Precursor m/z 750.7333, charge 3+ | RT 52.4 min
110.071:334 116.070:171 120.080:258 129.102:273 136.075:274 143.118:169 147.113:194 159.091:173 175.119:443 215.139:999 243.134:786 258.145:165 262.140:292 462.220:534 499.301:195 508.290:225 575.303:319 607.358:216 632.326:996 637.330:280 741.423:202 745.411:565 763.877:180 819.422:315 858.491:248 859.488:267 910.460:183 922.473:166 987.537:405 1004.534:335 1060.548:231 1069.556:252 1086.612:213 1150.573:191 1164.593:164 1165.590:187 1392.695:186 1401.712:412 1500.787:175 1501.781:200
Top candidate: IETGVIHVGDE[Methyl]VELLGLGE[Methyl]DK
Reliability: 0.65
Competing matches: IETGVIHVGD[Methyl]EVELLGLGE[Methyl]DK [0.15]
Source protein: Elongation factor Tu (tuf, A0A2G9IHV0)
Position in protein: 233-253
Organism: Prevotella intermedia
What each peak is (first sequence):
110.071 334 imm(H)
116.070 171 unknown
120.080 258 unknown
129.102 273 y1-H2O
136.075 274 unknown
143.118 169 unknown
147.113 194 y1
159.091 173 unknown
175.119 443 unknown
215.139 999 a2
243.134 786 b2
258.145 165 internal TGV
262.140 292 y2
462.220 534 y4
499.301 195 unknown
508.290 225 unknown
575.303 319 y5
607.358 216 unknown
632.326 996 y6
637.330 280 unknown
741.423 202 unknown
745.411 565 y7
763.877 180 unknown
819.422 315 y15 2+
858.491 248 y8
859.488 267 y8 isotope
910.460 183 unknown
922.473 166 unknown
987.537 405 y9
1004.534 335 y19 2+
1060.548 231 y20-NH3 2+
1069.556 252 unknown
1086.612 213 y10
1150.573 191 unknown
1164.593 164 b11
1165.590 187 b11 isotope
1392.695 186 b13
1401.712 412 y13
1500.787 175 y14
1501.781 200 y14 isotope

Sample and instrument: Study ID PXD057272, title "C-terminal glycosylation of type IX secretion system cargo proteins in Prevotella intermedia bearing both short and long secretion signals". Sample source (organism): Prevotella intermedia ATCC 25611 = DSM 20706. Experimental condition: strain: ATCC 25611; medium: brain-heart infusion and tryptic soy broth with hemin, vitamin K and cysteine; time: 24 h growth. Proteolytic enzyme: trypsin. The instrument in this experiment was Orbitrap Fusion Lumos.